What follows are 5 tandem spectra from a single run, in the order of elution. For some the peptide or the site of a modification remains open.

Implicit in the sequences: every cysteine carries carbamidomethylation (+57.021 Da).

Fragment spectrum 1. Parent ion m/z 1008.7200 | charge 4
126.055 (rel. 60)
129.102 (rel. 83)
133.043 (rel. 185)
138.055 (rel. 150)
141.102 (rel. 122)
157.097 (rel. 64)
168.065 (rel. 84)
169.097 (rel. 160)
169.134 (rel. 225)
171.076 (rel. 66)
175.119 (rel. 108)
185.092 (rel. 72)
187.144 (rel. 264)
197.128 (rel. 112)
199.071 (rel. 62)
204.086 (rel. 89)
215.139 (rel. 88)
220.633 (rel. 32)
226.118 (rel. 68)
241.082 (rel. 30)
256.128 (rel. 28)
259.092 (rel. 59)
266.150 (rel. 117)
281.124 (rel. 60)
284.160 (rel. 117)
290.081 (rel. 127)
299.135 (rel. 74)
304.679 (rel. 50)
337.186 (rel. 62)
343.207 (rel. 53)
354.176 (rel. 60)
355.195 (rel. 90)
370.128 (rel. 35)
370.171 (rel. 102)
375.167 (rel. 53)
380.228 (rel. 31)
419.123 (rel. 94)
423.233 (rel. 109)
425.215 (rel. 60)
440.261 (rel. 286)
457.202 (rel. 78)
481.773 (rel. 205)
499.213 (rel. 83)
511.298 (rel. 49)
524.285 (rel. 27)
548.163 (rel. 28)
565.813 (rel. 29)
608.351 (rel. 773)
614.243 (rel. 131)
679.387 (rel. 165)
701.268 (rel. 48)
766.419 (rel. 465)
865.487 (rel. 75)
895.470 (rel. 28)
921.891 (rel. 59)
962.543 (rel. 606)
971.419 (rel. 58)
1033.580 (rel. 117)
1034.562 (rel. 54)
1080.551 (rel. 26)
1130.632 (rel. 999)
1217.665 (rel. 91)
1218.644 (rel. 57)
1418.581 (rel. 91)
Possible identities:
* TLCEEEEEGQGRPQQAVASPSNAEDTSPAPVSAPAPPAR at M+1 [45%]
* TLCEEEEEGQGRPQQAVASPSN[Deamidated]AEDTSPAPVSAPAPPAR [40%]
Observed mass: 4030.851 Da (M+1 peak)
Peak assignments under the best match:
126.055 (rel. 60) (?)
129.102 (rel. 83) (?)
133.043 (rel. 185) (immonium C(cam))
138.055 (rel. 150) (?)
141.102 (rel. 122) (int. PA-CO)
157.097 (rel. 64) (int. SP-CO)
168.065 (rel. 84) (?)
169.097 (rel. 160) (int. PA)
169.134 (rel. 225) (?)
171.076 (rel. 66) (?)
175.119 (rel. 108) (y1)
185.092 (rel. 72) (int. SP)
187.144 (rel. 264) (a2)
197.128 (rel. 112) (b2-H2O)
199.071 (rel. 62) (?)
204.086 (rel. 89) (?)
215.139 (rel. 88) (b2)
220.633 (rel. 32) (y4 2+)
226.118 (rel. 68) (int. PQ)
241.082 (rel. 30) (int. EE-H2O)
256.128 (rel. 28) (int. ASP)
259.092 (rel. 59) (int. EE)
266.150 (rel. 117) (int. PAP)
281.124 (rel. 60) (int. PSN-H2O)
284.160 (rel. 117) (int. PVS)
290.081 (rel. 127) (int. CE)
299.135 (rel. 74) (int. PSN)
304.679 (rel. 50) (y6 2+)
337.186 (rel. 62) (int. APAP)
343.207 (rel. 53) (y3)
354.176 (rel. 60) (int. PQQ)
355.195 (rel. 90) (int. VASP)
370.128 (rel. 35) (?)
370.171 (rel. 102) (int. PSNA)
375.167 (rel. 53) (b3)
380.228 (rel. 31) (?)
419.123 (rel. 94) (int. CEE)
423.233 (rel. 109) (y4-NH3)
425.215 (rel. 60) (int. PQQA)
440.261 (rel. 286) (y4)
457.202 (rel. 78) (?)
481.773 (rel. 205) (y10 2+)
499.213 (rel. 83) (int. PSNAE)
511.298 (rel. 49) (y5)
524.285 (rel. 27) (int. PQQAV)
548.163 (rel. 28) (int. CEEE)
565.813 (rel. 29) (y12 2+)
608.351 (rel. 773) (y6)
614.243 (rel. 131) (int. PSNAED)
679.387 (rel. 165) (y7)
701.268 (rel. 48) (?)
766.419 (rel. 465) (y8)
865.487 (rel. 75) (y9)
895.470 (rel. 28) (?)
921.891 (rel. 59) (b16 2+)
962.543 (rel. 606) (y10)
971.419 (rel. 58) (?)
1033.580 (rel. 117) (y11)
1034.562 (rel. 54) (?)
1080.551 (rel. 26) (?)
1130.632 (rel. 999) (y12)
1217.665 (rel. 91) (y13)
1218.644 (rel. 57) (?)
1418.581 (rel. 91) (b12)

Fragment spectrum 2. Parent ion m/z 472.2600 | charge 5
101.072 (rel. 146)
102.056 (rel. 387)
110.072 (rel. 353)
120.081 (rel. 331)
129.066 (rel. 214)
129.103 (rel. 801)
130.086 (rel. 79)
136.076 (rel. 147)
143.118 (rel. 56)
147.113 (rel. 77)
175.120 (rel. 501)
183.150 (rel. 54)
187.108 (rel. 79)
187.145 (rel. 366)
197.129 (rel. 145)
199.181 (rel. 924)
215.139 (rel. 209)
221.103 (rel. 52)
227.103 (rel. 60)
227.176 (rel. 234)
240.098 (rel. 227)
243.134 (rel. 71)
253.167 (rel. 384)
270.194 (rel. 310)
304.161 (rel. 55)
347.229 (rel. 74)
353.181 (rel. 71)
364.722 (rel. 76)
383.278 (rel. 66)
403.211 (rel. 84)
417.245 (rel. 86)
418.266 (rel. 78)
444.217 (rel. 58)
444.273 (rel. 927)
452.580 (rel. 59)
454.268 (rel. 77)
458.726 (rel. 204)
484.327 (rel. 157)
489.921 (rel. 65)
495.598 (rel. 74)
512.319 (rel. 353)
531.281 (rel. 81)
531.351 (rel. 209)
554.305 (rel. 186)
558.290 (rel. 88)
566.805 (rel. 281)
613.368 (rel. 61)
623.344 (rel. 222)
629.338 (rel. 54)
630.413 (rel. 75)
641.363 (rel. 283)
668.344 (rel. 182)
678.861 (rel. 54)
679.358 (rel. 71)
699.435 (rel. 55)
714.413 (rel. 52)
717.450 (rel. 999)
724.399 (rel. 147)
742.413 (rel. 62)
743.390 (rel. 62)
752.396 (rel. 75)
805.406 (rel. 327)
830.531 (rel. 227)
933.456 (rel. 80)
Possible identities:
* IRLEETLEQLAKQHNHLER [99%]
Precursor error: +1.0 ppm
Matched intensity: 42%
Backbone bonds with an ion: 15 of 18
Observed mass: 2356.264 Da
Peak assignments:
101.072 (rel. 146) (immonium Q)
102.056 (rel. 387) (immonium E)
110.072 (rel. 353) (immonium H)
120.081 (rel. 331) (?)
129.066 (rel. 214) (?)
129.103 (rel. 801) (?)
130.086 (rel. 79) (?)
136.076 (rel. 147) (?)
143.118 (rel. 56) (?)
147.113 (rel. 77) (?)
175.120 (rel. 501) (y1)
183.150 (rel. 54) (?)
187.108 (rel. 79) (?)
187.145 (rel. 366) (?)
197.129 (rel. 145) (?)
199.181 (rel. 924) (?)
215.139 (rel. 209) (?)
221.103 (rel. 52) (?)
227.103 (rel. 60) (?)
227.176 (rel. 234) (?)
240.098 (rel. 227) (?)
243.134 (rel. 71) (?)
253.167 (rel. 384) (b2-NH3)
270.194 (rel. 310) (b2)
304.161 (rel. 55) (y2)
347.229 (rel. 74) (?)
353.181 (rel. 71) (?)
364.722 (rel. 76) (?)
383.278 (rel. 66) (b3)
403.211 (rel. 84) (y6 2+)
417.245 (rel. 86) (y3)
418.266 (rel. 78) (?)
444.217 (rel. 58) (?)
444.273 (rel. 927) (?)
452.580 (rel. 59) (?)
454.268 (rel. 77) (?)
458.726 (rel. 204) (y7-NH3 2+)
484.327 (rel. 157) (a4)
489.921 (rel. 65) (?)
495.598 (rel. 74) (?)
512.319 (rel. 353) (b4)
531.281 (rel. 81) (y8 2+)
531.351 (rel. 209) (?)
554.305 (rel. 186) (y4)
558.290 (rel. 88) (y9-NH3 2+)
566.805 (rel. 281) (y9 2+)
613.368 (rel. 61) (a5)
623.344 (rel. 222) (y10 2+)
629.338 (rel. 54) (?)
630.413 (rel. 75) (?)
641.363 (rel. 283) (b5)
668.344 (rel. 182) (y5)
678.861 (rel. 54) (y11-NH3 2+)
679.358 (rel. 71) (y11-NH3 2+ isotope)
699.435 (rel. 55) (?)
714.413 (rel. 52) (a6)
717.450 (rel. 999) (?)
724.399 (rel. 147) (b6-H2O)
742.413 (rel. 62) (b6)
743.390 (rel. 62) (y12-NH3 2+)
752.396 (rel. 75) (?)
805.406 (rel. 327) (y6)
830.531 (rel. 227) (?)
933.456 (rel. 80) (y7)

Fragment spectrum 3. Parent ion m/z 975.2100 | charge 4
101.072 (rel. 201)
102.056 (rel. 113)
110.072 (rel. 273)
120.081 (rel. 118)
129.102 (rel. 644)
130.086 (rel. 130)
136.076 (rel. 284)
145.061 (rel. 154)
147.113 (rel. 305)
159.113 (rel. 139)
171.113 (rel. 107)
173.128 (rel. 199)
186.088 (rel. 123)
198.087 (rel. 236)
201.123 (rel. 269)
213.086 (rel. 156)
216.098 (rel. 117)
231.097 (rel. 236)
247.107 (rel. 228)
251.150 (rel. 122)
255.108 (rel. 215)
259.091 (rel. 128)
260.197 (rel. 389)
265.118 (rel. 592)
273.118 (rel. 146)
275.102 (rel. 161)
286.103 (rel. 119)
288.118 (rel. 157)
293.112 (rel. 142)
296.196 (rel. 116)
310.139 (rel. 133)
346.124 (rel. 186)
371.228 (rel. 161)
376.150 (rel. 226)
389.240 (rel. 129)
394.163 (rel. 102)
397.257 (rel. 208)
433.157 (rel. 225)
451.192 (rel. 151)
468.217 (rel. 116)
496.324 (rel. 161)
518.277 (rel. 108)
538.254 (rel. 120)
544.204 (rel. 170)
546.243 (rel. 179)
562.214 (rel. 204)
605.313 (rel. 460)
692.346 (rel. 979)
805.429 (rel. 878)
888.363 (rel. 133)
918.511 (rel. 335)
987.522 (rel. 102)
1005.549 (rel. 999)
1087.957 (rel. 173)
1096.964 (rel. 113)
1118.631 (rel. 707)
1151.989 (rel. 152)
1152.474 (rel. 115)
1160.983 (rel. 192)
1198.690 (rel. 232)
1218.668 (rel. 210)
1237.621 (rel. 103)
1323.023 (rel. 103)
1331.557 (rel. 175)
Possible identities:
* EYTEGLTEAKEDDDGDHSSLQSGQSVISLLSSEELK at M+1 [90%]
Matched intensity: 81%
Backbone bonds with an ion: 14 of 35
Observed mass: 3896.811 Da (M+1 peak)
Peak assignments:
101.072 (rel. 201) (immonium Q)
102.056 (rel. 113) (a1)
110.072 (rel. 273) (immonium H)
120.081 (rel. 118) (?)
129.102 (rel. 644) (y1-H2O)
130.086 (rel. 130) (y1-NH3)
136.076 (rel. 284) (immonium Y)
145.061 (rel. 154) (int. SG)
147.113 (rel. 305) (y1)
159.113 (rel. 139) (?)
171.113 (rel. 107) (int. GL)
173.128 (rel. 199) (int. SL-CO)
186.088 (rel. 123) (int. GQ)
198.087 (rel. 236) (int. QS-H2O)
201.123 (rel. 269) (int. SL)
213.086 (rel. 156) (int. TE-H2O)
216.098 (rel. 117) (int. QS)
231.097 (rel. 236) (int. TE)
247.107 (rel. 228) (?)
251.150 (rel. 122) (?)
255.108 (rel. 215) (int. QSG-H2O)
259.091 (rel. 128) (int. EE)
260.197 (rel. 389) (y2)
265.118 (rel. 592) (a2)
273.118 (rel. 146) (int. QSG)
275.102 (rel. 161) (b2-H2O)
286.103 (rel. 119) (?)
288.118 (rel. 157) (int. TEG)
293.112 (rel. 142) (b2)
296.196 (rel. 116) (?)
310.139 (rel. 133) (?)
346.124 (rel. 186) (int. SEE)
371.228 (rel. 161) (y3-H2O)
376.150 (rel. 226) (b3-H2O)
389.240 (rel. 129) (y3)
394.163 (rel. 102) (b3)
397.257 (rel. 208) (?)
433.157 (rel. 225) (int. SSEE)
451.192 (rel. 151) (?)
468.217 (rel. 116) (?)
496.324 (rel. 161) (?)
518.277 (rel. 108) (y4)
538.254 (rel. 120) (?)
544.204 (rel. 170) (?)
546.243 (rel. 179) (?)
562.214 (rel. 204) (b5-H2O)
605.313 (rel. 460) (y5)
692.346 (rel. 979) (y6)
805.429 (rel. 878) (y7)
888.363 (rel. 133) (?)
918.511 (rel. 335) (y8)
987.522 (rel. 102) (y9-H2O)
1005.549 (rel. 999) (y9)
1087.957 (rel. 173) (b20-H2O 2+)
1096.964 (rel. 113) (b20 2+)
1118.631 (rel. 707) (y10)
1151.989 (rel. 152) (b21-H2O 2+)
1152.474 (rel. 115) (b21-NH3 2+)
1160.983 (rel. 192) (b21 2+)
1198.690 (rel. 232) (?)
1218.668 (rel. 210) (?)
1237.621 (rel. 103) (?)
1323.023 (rel. 103) (?)
1331.557 (rel. 175) (b25-H2O 2+)

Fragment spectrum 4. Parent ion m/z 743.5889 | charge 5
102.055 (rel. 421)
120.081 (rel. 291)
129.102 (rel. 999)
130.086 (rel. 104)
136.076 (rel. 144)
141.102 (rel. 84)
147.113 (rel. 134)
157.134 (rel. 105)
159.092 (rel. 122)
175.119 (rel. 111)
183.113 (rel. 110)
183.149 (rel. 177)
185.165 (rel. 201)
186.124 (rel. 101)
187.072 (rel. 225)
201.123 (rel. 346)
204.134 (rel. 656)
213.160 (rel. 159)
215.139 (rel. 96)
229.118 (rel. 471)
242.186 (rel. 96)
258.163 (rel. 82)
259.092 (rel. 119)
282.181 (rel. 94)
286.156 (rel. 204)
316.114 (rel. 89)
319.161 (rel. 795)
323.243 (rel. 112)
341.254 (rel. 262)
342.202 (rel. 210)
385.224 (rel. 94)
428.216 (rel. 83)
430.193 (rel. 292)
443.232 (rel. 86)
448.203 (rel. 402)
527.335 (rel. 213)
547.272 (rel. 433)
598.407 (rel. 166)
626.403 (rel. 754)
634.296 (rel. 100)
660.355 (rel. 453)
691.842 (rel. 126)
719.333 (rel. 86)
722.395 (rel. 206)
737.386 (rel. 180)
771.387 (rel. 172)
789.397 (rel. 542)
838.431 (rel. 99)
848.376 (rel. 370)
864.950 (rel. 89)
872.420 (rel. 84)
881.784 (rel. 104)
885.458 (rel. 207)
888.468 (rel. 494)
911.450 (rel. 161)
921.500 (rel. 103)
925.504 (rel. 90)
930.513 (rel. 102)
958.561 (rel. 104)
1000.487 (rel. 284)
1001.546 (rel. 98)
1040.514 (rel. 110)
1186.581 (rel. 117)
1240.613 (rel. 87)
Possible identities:
* KLVWVPSDKSGFEPASLKEEVGEEAIVELVEN[Deamidated]GK [99%]
Precursor error: -0.2 ppm
Matched intensity: 77%
Backbone bonds with an ion: 17 of 33
Observed mass: 3712.908 Da
Peak assignments:
102.055 (rel. 421) (immonium E)
120.081 (rel. 291) (immonium F)
129.102 (rel. 999) (y1-H2O)
130.086 (rel. 104) (y1-NH3)
136.076 (rel. 144) (?)
141.102 (rel. 84) (?)
147.113 (rel. 134) (y1)
157.134 (rel. 105) (?)
159.092 (rel. 122) (immonium W)
175.119 (rel. 111) (?)
183.113 (rel. 110) (int. SL-H2O)
183.149 (rel. 177) (?)
185.165 (rel. 201) (int. LV-CO)
186.124 (rel. 101) (y2-H2O)
187.072 (rel. 225) (int. GE)
201.123 (rel. 346) (int. SL)
204.134 (rel. 656) (y2)
213.160 (rel. 159) (int. LV)
215.139 (rel. 96) (?)
229.118 (rel. 471) (int. EV)
242.186 (rel. 96) (b2)
258.163 (rel. 82) (?)
259.092 (rel. 119) (int. EE)
282.181 (rel. 94) (?)
286.156 (rel. 204) (int. VW)
316.114 (rel. 89) (int. GEE)
319.161 (rel. 795) (y3)
323.243 (rel. 112) (b3-H2O)
341.254 (rel. 262) (b3)
342.202 (rel. 210) (int. IVE)
385.224 (rel. 94) (int. VWV)
428.216 (rel. 83) (int. PSDK)
430.193 (rel. 292) (y4-H2O)
443.232 (rel. 86) (?)
448.203 (rel. 402) (y4)
527.335 (rel. 213) (b4)
547.272 (rel. 433) (y5)
598.407 (rel. 166) (a5)
626.403 (rel. 754) (b5)
634.296 (rel. 100) (?)
660.355 (rel. 453) (y6)
691.842 (rel. 126) (?)
719.333 (rel. 86) (?)
722.395 (rel. 206) (?)
737.386 (rel. 180) (b13 2+)
771.387 (rel. 172) (y7-H2O)
789.397 (rel. 542) (y7)
838.431 (rel. 99) (b23 3+)
848.376 (rel. 370) (?)
864.950 (rel. 89) (b16 2+)
872.420 (rel. 84) (?)
881.784 (rel. 104) (?)
885.458 (rel. 207) (?)
888.468 (rel. 494) (y8)
911.450 (rel. 161) (?)
921.500 (rel. 103) (b17 2+)
925.504 (rel. 90) (?)
930.513 (rel. 102) (?)
958.561 (rel. 104) (?)
1000.487 (rel. 284) (?)
1001.546 (rel. 98) (y9)
1040.514 (rel. 110) (?)
1186.581 (rel. 117) (?)
1240.613 (rel. 87) (?)

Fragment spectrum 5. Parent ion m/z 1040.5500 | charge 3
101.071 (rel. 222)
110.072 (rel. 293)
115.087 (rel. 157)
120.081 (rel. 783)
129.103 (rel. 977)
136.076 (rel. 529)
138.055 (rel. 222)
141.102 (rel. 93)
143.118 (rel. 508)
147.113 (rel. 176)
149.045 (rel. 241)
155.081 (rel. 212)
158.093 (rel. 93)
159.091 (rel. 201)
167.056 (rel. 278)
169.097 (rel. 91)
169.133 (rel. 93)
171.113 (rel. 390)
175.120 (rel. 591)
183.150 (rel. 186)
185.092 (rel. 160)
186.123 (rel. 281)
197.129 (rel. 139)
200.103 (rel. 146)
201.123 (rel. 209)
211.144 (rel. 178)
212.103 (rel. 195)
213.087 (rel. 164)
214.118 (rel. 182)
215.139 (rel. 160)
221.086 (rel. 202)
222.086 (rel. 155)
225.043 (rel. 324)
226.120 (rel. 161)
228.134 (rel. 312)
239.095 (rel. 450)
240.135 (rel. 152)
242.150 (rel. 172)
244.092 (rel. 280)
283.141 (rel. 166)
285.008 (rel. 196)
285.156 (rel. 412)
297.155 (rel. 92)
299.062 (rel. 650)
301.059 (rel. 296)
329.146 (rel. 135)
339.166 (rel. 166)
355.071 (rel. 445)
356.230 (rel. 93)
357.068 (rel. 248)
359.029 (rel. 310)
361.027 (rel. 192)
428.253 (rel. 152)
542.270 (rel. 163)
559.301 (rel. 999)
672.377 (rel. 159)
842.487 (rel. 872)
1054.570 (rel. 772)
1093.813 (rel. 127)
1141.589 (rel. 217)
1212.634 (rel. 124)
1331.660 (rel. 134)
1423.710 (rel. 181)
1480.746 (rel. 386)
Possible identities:
* GLNVDQLNMLGEKLLGPNASPDGLIPWTR at M+1 [85%]
Matched intensity: 37%
Backbone bonds with an ion: 11 of 28
Observed mass: 3118.628 Da (M+1 peak)
Peak assignments:
101.071 (rel. 222) (immonium Q)
110.072 (rel. 293) (?)
115.087 (rel. 157) (?)
120.081 (rel. 783) (?)
129.103 (rel. 977) (?)
136.076 (rel. 529) (?)
138.055 (rel. 222) (?)
141.102 (rel. 93) (?)
143.118 (rel. 508) (a2)
147.113 (rel. 176) (?)
149.045 (rel. 241) (?)
155.081 (rel. 212) (?)
158.093 (rel. 93) (y1-NH3)
159.091 (rel. 201) (immonium W)
167.056 (rel. 278) (?)
169.097 (rel. 91) (?)
169.133 (rel. 93) (?)
171.113 (rel. 390) (b2)
175.120 (rel. 591) (y1)
183.150 (rel. 186) (?)
185.092 (rel. 160) (?)
186.123 (rel. 281) (?)
197.129 (rel. 139) (?)
200.103 (rel. 146) (?)
201.123 (rel. 209) (?)
211.144 (rel. 178) (?)
212.103 (rel. 195) (?)
213.087 (rel. 164) (?)
214.118 (rel. 182) (?)
215.139 (rel. 160) (?)
221.086 (rel. 202) (?)
222.086 (rel. 155) (?)
225.043 (rel. 324) (?)
226.120 (rel. 161) (?)
228.134 (rel. 312) (?)
239.095 (rel. 450) (?)
240.135 (rel. 152) (?)
242.150 (rel. 172) (?)
244.092 (rel. 280) (?)
283.141 (rel. 166) (int. PNA)
285.008 (rel. 196) (?)
285.156 (rel. 412) (b3)
297.155 (rel. 92) (?)
299.062 (rel. 650) (?)
301.059 (rel. 296) (?)
329.146 (rel. 135) (int. NVD)
339.166 (rel. 166) (?)
355.071 (rel. 445) (?)
356.230 (rel. 93) (?)
357.068 (rel. 248) (?)
359.029 (rel. 310) (?)
361.027 (rel. 192) (?)
428.253 (rel. 152) (int. LGEK)
542.270 (rel. 163) (y4-NH3)
559.301 (rel. 999) (y4)
672.377 (rel. 159) (y5)
842.487 (rel. 872) (y7)
1054.570 (rel. 772) (y9)
1093.813 (rel. 127) (?)
1141.589 (rel. 217) (y10)
1212.634 (rel. 124) (y11)
1331.660 (rel. 134) (?)
1423.710 (rel. 181) (y13)
1480.746 (rel. 386) (y14)

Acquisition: The sample is from Homo sapiens. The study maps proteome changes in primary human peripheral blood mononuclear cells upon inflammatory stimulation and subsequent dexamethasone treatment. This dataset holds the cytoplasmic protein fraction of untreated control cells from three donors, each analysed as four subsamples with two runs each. Conditions of this sample: material: peripheral blood mononuclear cells; treatment: untreated control; extract: cytoplasmic proteins; method: LC-MS/MS, Q Exactive. Protein digestion was performed with trypsin. The peptide ions were fragmented by HCD.